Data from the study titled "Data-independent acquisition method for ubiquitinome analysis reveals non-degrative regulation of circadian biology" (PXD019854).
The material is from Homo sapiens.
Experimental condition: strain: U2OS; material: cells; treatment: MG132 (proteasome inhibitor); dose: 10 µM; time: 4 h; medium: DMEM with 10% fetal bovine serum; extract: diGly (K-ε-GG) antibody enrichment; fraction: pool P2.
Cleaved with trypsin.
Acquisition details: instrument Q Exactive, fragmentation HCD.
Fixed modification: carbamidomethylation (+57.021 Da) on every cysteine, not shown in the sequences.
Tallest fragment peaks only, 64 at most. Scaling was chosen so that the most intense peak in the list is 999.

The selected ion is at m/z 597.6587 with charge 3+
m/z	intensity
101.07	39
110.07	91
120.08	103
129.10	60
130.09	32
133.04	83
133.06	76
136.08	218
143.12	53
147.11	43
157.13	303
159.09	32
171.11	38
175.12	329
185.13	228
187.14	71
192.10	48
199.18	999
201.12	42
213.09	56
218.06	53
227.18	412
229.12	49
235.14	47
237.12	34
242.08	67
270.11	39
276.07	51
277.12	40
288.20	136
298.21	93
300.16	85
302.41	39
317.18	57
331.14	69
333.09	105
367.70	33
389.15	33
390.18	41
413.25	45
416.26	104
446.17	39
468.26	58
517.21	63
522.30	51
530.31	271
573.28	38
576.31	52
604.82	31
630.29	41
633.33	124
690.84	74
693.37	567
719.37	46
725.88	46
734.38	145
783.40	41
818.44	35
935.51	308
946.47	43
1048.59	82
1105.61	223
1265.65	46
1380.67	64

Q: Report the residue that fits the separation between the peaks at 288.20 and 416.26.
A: Difference 128.06, in line with glutamine (Q) (residue mass 128.06).

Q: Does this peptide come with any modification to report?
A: Yes, it bears a diglycine remnant of ubiquitin on K9.

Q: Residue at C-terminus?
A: Arginine, i.e. R.

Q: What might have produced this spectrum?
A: ILALDCGLK(gg)YNQIR - 0.99

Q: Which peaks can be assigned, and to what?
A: imm(Q) 101.07 | imm(C(cam)) 133.04 | imm(Y) 136.08 | int GL-CO 143.12 | int LA-CO 157.13 | int GL 171.11 | y1 175.12 | int LA 185.13 | a2 199.18 | int LD-CO 201.12 | int CG 218.06 | b2 227.18 | int LD 229.12 | int DC 276.07 | y2 288.20 | b3 298.21 | int ALD 300.16 | int CGL 331.14 | int DCG 333.09 | int LDC 389.15 | int GLK(gg) 413.25 | y3 416.26 | int LDCG 446.17 | y6++ 468.26 | y4 530.31 | int CGLK(gg) 573.28 | y9++ 633.33 | y10++ 690.84 | y5 693.37 | y6 935.51 | y7 1048.59 | y8 1105.61 | y9 1265.65 | y10 1380.67

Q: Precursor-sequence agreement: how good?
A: Calculated m/z: 597.6576; error: +1.9 ppm.

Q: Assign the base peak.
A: Peak at m/z 199.18, assigned a2: the first 2 residues (IL), charge 1+, minus CO.

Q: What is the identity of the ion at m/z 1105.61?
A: Ion: y8. m/z: 1105.61. Corresponds to the last 8 residues (GLKYNQIR), charge 1+.